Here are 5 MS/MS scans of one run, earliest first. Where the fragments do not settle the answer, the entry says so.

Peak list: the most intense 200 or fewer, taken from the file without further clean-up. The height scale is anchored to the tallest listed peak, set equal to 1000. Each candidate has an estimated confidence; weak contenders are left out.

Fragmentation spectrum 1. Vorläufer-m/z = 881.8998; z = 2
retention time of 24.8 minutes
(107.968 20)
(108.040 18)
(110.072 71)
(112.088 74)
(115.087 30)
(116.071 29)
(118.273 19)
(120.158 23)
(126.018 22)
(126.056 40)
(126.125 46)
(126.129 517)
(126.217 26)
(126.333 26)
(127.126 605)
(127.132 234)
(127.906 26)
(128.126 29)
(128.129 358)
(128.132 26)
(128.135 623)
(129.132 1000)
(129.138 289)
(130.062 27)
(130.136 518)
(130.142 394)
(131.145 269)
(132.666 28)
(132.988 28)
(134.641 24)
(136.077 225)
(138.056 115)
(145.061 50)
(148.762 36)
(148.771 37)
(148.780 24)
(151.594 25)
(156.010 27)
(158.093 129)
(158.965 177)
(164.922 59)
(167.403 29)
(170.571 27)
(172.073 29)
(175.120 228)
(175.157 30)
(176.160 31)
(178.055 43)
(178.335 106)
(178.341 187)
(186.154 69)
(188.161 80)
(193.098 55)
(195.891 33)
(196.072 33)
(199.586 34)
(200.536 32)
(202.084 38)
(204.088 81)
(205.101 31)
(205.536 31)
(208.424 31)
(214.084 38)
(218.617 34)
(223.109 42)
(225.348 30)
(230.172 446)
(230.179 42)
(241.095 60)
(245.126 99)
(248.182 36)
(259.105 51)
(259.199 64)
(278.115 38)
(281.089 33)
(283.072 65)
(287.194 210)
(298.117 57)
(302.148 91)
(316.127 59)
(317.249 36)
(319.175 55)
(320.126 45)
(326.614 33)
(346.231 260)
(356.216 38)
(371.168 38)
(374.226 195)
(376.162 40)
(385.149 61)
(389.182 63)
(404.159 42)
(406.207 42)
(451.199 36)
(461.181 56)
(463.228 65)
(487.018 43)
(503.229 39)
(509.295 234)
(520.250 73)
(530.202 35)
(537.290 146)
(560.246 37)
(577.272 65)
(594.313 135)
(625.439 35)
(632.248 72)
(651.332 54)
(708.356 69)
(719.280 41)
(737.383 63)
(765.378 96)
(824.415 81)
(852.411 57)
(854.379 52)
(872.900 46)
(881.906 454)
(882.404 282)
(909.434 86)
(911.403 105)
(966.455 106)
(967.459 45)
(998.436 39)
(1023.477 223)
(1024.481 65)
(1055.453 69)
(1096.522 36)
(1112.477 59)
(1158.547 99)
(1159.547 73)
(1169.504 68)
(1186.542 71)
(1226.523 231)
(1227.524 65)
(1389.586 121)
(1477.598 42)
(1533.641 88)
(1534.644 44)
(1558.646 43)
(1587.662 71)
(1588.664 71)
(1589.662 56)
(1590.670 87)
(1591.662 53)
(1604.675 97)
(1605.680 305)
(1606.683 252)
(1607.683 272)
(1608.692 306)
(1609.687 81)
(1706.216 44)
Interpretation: (+229.16)-GSYGGGGSGGGYGGGSGSR 0.99
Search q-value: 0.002
Taxon: Homo sapiens
Ion assignments:
mz,ion
112.088,immonium R-17
126.125,reporter
126.129,reporter
127.126,reporter
127.132,reporter
128.126,reporter
128.129,reporter
128.132,reporter
128.135,reporter
129.132,reporter
129.138,reporter
130.136,reporter
130.142,reporter
131.145,reporter
136.077,immonium Y
145.061,int GS
158.093,y(1)-17
172.073,int GGG
175.120,y(1)
202.084,int GGS
230.172,cleaved tag
245.126,y(2)-17
259.105,int GGGS
259.199,a(1)
278.115,int YGG
287.194,b(1)
302.148,y(3)-17
319.175,y(3)
346.231,a(2)
356.216,b(2)-18
374.226,b(2)
389.182,y(4)-17
406.207,y(4)
463.228,y(5)
503.229,y(6)-17
509.295,a(3)
520.250,y(6)
537.290,b(3)
560.246,y(7)-17
577.272,y(7)
594.313,b(4)
651.332,b(5)
708.356,b(6)
737.383,a(7)
765.378,b(7)
824.415,a(8)
852.411,b(8)
854.379,y(10)
872.900,parent-18^2
881.906,parent^2
882.404,parent^2 isotope
909.434,b(9)
911.403,y(11)
966.455,b(10)
967.459,b(10) isotope
998.436,y(12)
1023.477,b(11)
1024.481,b(11) isotope
1055.453,y(13)
1112.477,y(14)
1158.547,a(12)
1159.547,a(12) isotope
1169.504,y(15)
1186.542,b(12)
1226.523,y(16)
1227.524,y(16) isotope
1389.586,y(17)

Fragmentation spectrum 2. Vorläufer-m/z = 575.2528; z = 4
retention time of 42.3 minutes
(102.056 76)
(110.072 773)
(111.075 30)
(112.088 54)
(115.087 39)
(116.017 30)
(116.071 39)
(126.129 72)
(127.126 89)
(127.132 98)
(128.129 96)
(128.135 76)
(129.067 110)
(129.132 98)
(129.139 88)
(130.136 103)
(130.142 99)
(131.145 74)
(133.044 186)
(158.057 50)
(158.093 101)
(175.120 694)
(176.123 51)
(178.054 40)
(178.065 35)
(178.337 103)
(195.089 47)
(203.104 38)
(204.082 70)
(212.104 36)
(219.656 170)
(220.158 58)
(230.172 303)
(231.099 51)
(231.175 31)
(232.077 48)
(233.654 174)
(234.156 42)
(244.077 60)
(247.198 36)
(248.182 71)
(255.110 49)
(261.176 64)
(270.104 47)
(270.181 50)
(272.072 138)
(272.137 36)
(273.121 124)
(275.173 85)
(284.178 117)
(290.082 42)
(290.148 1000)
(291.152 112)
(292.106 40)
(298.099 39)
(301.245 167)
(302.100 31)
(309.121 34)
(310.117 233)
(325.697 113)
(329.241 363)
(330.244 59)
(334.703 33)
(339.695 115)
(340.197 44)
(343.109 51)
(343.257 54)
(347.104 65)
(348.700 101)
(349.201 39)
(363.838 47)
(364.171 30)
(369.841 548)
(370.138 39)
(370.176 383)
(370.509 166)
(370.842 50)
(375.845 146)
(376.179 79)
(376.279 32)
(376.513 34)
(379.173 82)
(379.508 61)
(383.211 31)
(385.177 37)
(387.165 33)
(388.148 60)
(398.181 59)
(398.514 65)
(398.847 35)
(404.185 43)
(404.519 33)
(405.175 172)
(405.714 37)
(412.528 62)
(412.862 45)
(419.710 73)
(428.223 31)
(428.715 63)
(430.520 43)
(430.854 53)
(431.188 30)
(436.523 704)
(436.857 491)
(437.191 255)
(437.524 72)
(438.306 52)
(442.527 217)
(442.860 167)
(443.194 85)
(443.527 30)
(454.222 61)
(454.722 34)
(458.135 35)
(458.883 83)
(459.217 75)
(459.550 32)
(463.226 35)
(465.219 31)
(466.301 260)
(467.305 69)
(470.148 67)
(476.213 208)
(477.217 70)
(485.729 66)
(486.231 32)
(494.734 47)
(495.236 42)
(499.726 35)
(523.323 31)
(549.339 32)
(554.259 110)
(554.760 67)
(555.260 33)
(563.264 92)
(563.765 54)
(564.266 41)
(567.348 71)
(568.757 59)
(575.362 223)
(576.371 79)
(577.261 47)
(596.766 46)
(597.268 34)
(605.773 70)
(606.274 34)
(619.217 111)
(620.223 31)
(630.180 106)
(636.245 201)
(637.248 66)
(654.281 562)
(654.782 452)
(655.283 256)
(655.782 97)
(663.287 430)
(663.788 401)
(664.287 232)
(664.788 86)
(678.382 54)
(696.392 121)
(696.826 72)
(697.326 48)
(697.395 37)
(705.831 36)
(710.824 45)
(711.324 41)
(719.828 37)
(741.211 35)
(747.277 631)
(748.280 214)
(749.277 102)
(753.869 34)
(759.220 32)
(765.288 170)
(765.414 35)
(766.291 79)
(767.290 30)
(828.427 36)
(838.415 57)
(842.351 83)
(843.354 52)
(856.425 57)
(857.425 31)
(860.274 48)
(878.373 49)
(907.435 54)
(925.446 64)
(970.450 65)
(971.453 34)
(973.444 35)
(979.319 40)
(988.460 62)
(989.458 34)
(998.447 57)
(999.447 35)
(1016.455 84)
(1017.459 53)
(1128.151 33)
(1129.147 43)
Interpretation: (+229.16)-VHTEC(+57.02)C(+57.02)HGD(-18.01)LLEC(+57.02)ADDR 0.85
Taxon: Homo sapiens
Ion assignments:
mz,ion
102.056,immonium E
110.072,immonium H
111.075,immonium H isotope
112.088,immonium R-17
126.129,reporter
127.126,reporter
127.132,reporter
128.129,reporter
128.135,reporter
129.132,reporter
129.139,reporter
130.136,reporter
130.142,reporter
131.145,reporter
133.044,immonium C(cam)
158.093,y(1)-17
175.120,y(1)
176.123,y(1) isotope
195.089,int HG
203.104,int TE-28
204.082,int C(+57.02)A-28
230.172,cleaved tag
231.099,int TE
231.175,cleaved tag isotope
232.077,int C(+57.02)A
233.654,b(2)^2
234.156,b(2)^2 isotope
270.104,int C(+57.02)H-28
272.072,int EC(+57.02)-18
272.137,y(2)-18
273.121,y(2)-17
275.173,b(3)-18^2
284.178,b(3)^2
290.082,int EC(+57.02)
290.148,y(2)
291.152,y(2) isotope
292.106,int HGD(-18.01)
298.099,int C(+57.02)H
301.245,a(1)
302.100,int ADD
310.117,y(5)-17^2
329.241,b(1)
330.244,b(1) isotope
339.695,b(4)-18^2
340.197,b(4)-18^2 isotope
347.104,int C(+57.02)AD
348.700,b(4)^2
349.201,b(4)^2 isotope
385.177,b(7)^3
387.165,y(3)-18
388.148,y(3)-17
404.185,b(8)^3
404.519,b(8)^3 isotope
405.175,y(3)
419.710,b(5)-18^2
428.715,b(5)^2
436.523,b(9)^3
436.857,b(9)^3 isotope
437.191,b(9)^3 2nd isotope
437.524,b(9)^3 3rd isotope
438.306,a(2)
466.301,b(2)
467.305,b(2) isotope
476.213,y(4)
477.217,y(4) isotope
499.726,b(6)-18^2
549.339,b(3)-18
567.348,b(3)
577.261,b(7)^2
596.766,b(8)-18^2
597.268,b(8)-18^2 isotope
605.773,b(8)^2
606.274,b(8)^2 isotope
619.217,y(5)-17
620.223,y(5)-17 isotope
636.245,y(5)
637.248,y(5) isotope
654.281,b(9)^2
654.782,b(9)^2 isotope
655.283,b(9)^2 2nd isotope
655.782,b(9)^2 3rd isotope
678.382,b(4)-18
696.392,b(4)
697.395,b(4) isotope
710.824,b(10)^2
711.324,b(10)^2 isotope
747.277,y(6)-18
748.280,y(6)-18 isotope
749.277,y(6)-18 2nd isotope
765.288,y(6)
766.291,y(6) isotope
767.290,y(6) 2nd isotope
828.427,a(5)
838.415,b(5)-18
856.425,b(5)
857.425,b(5) isotope
878.373,y(7)
973.444,y(8)-18
988.460,a(6)
989.458,a(6) isotope
998.447,b(6)-18
999.447,b(6)-18 isotope
1016.455,b(6)
1017.459,b(6) isotope

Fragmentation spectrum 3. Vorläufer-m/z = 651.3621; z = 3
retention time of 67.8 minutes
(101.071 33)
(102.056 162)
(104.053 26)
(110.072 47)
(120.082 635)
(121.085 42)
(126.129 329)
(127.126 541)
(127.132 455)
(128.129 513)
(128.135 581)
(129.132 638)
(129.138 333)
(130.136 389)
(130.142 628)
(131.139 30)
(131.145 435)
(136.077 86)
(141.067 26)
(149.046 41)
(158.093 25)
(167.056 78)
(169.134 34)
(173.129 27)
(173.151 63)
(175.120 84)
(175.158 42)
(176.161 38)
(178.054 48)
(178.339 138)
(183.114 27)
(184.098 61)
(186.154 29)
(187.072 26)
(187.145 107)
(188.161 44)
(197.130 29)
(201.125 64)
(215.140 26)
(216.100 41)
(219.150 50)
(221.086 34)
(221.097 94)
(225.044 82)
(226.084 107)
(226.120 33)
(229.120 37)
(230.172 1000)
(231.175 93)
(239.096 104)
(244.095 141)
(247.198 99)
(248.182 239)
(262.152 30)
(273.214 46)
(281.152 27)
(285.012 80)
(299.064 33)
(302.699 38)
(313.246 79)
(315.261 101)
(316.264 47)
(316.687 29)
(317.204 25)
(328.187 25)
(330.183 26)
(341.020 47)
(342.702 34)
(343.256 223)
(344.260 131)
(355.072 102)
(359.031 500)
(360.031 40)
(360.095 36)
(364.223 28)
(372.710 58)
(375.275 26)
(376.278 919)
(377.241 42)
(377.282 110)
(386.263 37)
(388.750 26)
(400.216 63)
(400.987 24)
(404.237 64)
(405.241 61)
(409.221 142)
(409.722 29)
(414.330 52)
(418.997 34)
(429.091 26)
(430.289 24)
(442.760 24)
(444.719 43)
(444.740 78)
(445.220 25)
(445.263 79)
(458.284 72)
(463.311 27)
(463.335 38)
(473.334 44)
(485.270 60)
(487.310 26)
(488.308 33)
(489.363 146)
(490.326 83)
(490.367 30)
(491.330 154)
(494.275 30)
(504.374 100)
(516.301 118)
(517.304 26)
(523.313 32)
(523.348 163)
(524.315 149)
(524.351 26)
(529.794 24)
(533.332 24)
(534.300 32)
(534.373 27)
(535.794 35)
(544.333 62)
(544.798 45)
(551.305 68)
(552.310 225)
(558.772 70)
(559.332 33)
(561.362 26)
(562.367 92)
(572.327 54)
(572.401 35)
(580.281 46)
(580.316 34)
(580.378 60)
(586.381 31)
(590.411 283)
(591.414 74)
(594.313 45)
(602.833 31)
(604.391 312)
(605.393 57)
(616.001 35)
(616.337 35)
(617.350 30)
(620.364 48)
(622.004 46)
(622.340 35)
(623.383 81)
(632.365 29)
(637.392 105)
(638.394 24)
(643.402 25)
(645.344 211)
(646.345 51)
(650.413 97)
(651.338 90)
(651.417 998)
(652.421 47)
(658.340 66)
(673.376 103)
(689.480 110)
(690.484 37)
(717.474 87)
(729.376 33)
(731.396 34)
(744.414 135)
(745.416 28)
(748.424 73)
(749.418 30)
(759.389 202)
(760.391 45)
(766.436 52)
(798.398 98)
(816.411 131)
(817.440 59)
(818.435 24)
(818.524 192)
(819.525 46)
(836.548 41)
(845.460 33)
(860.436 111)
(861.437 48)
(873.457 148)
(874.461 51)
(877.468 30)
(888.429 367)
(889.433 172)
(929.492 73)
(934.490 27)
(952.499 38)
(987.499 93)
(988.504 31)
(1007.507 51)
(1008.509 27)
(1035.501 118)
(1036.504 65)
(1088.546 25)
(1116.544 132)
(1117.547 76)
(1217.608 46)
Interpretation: (+229.16)-TNAENEFVTIK(+100.02)K(+229.16) 0.90
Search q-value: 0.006
Ion assignments:
mz,ion
102.056,immonium E
120.082,immonium F
121.085,immonium F isotope
126.129,reporter
127.126,reporter
127.132,reporter
128.129,reporter
128.135,reporter
129.132,reporter
129.138,reporter
130.136,reporter
130.142,reporter
131.139,reporter
131.145,reporter
230.172,cleaved tag
231.175,cleaved tag isotope
302.699,y(2)^2
376.278,y(1)
377.282,y(1) isotope
445.263,b(2)
488.308,a(3)
516.301,b(3)
517.304,b(3) isotope
586.381,y(2)-18
604.391,y(2)
605.393,y(2) isotope
617.350,a(4)
645.344,b(4)
646.345,b(4) isotope
717.474,y(3)
731.396,a(5)
759.389,b(5)
760.391,b(5) isotope
818.524,y(4)
819.525,y(4) isotope
860.436,a(6)
861.437,a(6) isotope
888.429,b(6)
889.433,b(6) isotope
1007.507,a(7)
1008.509,a(7) isotope
1035.501,b(7)
1036.504,b(7) isotope
1217.608,b(9)-18

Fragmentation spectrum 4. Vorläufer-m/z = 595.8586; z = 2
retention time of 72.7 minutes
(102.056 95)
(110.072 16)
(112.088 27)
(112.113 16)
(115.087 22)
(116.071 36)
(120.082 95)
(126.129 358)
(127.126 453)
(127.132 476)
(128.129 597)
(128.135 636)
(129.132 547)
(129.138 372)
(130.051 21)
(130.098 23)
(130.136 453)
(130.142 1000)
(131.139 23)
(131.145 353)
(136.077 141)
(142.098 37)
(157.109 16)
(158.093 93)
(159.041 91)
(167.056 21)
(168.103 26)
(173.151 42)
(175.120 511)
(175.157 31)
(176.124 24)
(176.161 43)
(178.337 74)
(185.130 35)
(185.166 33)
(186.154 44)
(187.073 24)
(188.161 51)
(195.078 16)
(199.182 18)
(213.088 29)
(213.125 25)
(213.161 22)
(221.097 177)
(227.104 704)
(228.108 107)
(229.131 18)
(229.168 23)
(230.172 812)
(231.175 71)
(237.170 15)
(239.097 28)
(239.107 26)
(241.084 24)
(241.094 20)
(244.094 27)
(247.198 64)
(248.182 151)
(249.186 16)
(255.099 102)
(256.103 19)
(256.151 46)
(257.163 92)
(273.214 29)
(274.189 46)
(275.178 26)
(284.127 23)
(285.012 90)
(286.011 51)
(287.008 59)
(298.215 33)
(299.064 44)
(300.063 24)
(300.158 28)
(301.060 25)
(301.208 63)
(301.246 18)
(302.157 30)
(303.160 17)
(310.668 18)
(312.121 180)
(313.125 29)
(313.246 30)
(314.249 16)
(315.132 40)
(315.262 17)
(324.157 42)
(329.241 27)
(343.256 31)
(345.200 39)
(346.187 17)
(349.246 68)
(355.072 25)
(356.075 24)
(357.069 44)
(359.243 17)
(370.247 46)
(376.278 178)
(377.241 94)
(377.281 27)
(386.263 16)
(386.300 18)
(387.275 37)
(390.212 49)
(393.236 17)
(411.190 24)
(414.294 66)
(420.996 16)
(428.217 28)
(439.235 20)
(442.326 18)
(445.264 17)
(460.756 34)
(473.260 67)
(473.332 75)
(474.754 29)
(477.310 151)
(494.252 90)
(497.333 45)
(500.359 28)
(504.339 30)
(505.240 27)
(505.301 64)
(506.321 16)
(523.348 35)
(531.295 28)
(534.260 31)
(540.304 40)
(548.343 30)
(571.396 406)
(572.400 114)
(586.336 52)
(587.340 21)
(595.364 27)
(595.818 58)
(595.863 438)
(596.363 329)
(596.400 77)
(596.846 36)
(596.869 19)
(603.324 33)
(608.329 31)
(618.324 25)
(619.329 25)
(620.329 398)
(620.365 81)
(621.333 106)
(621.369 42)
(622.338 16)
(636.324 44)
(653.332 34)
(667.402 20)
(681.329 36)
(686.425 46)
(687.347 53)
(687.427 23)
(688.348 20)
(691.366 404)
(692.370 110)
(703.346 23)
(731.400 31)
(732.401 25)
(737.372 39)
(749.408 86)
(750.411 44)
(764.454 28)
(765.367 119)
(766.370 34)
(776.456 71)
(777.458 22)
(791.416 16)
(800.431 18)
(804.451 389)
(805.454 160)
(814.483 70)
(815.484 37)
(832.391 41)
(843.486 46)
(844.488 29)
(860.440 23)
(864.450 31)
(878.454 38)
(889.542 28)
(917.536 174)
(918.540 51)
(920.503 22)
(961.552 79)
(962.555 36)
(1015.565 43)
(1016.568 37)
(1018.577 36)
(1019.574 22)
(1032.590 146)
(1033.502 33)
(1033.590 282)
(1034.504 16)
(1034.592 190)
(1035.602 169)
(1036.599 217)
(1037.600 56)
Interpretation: (+229.16)-FQN(+0.98)ALLVR 0.45; or (+229.16)-FQN(+0.98)ALIVR 0.45; or (+229.16)-FQN(+0.98)AILVR 0.10
I/L variants: identical fragment masses.
Ion assignments (first sequence):
mz,ion
112.088,immonium R-17
120.082,immonium F
126.129,reporter
127.126,reporter
127.132,reporter
128.129,reporter
128.135,reporter
129.132,reporter
129.138,reporter
130.136,reporter
130.142,reporter
131.139,reporter
131.145,reporter
157.109,y(1)-18
158.093,y(1)-17
175.120,y(1)
176.124,y(1) isotope
230.172,cleaved tag
231.175,cleaved tag isotope
257.163,y(2)-17
274.189,y(2)
298.215,int ALL
300.158,int N(+0.98)AL
315.132,int QN(+0.98)A
349.246,a(1)
370.247,y(3)-17
377.241,b(1)
387.275,y(3)
428.217,int QN(+0.98)AL
477.310,a(2)
500.359,y(4)
505.301,b(2)
571.396,y(5)
572.400,y(5) isotope
595.863,parent^2
596.363,parent^2 isotope
596.869,parent^2 2nd isotope
620.329,b(3)
621.333,b(3) isotope
622.338,b(3) 2nd isotope
686.425,y(6)
687.427,y(6) isotope
691.366,b(4)
692.370,b(4) isotope
776.456,a(5)
777.458,a(5) isotope
804.451,b(5)
805.454,b(5) isotope
814.483,y(7)
815.484,y(7) isotope
889.542,a(6)
917.536,b(6)
918.540,b(6) isotope

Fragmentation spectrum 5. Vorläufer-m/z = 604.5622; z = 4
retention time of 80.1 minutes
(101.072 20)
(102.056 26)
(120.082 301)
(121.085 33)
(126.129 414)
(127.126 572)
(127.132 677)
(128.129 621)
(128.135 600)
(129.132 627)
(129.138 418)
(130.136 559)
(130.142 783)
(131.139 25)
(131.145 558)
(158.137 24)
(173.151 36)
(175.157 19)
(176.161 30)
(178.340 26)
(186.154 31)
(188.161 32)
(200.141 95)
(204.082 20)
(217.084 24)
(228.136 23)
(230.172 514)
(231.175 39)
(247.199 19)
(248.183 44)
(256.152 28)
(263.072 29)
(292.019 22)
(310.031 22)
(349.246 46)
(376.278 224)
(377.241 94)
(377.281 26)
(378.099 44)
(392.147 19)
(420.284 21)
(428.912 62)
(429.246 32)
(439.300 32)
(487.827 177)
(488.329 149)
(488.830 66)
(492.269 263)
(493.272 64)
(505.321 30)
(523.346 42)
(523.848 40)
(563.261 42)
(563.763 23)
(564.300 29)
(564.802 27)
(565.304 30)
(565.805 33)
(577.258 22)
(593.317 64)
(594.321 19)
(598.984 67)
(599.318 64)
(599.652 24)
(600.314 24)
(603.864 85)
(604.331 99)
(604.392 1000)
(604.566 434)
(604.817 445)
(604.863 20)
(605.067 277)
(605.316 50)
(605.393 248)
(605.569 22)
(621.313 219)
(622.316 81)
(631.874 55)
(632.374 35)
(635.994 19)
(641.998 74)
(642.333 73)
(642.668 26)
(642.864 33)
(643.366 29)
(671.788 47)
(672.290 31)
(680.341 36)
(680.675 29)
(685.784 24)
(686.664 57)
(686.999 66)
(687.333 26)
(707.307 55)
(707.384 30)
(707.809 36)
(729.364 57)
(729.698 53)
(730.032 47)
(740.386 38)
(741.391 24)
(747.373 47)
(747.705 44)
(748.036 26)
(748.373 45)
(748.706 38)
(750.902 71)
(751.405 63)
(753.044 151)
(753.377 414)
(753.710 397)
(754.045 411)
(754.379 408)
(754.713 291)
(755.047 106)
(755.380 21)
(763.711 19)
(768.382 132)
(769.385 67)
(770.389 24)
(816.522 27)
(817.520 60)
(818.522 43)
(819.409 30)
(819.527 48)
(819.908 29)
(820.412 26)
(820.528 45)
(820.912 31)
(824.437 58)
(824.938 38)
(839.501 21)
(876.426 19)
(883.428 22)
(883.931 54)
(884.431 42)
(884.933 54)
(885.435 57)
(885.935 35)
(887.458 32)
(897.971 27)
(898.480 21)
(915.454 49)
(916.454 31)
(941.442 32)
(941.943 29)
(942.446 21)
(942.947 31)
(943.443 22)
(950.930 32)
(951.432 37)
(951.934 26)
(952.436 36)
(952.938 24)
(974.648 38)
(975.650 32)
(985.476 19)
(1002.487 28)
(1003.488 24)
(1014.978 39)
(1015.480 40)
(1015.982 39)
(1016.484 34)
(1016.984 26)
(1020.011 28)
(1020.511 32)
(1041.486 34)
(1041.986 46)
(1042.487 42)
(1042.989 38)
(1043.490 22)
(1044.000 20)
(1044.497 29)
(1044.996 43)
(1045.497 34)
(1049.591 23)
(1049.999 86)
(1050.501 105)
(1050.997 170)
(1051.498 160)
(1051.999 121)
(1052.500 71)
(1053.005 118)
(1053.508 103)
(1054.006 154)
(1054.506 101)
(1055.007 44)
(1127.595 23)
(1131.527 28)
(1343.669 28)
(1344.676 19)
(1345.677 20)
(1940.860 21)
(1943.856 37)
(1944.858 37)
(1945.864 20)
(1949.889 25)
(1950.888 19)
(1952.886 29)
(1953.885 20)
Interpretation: unknown

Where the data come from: Organisms in this study: Homo sapiens and Rattus norvegicus. Peptides were produced with trypsin as the protease. The measurements used Orbitrap Fusion Lumos as the mass spectrometer and HCD for fragmentation.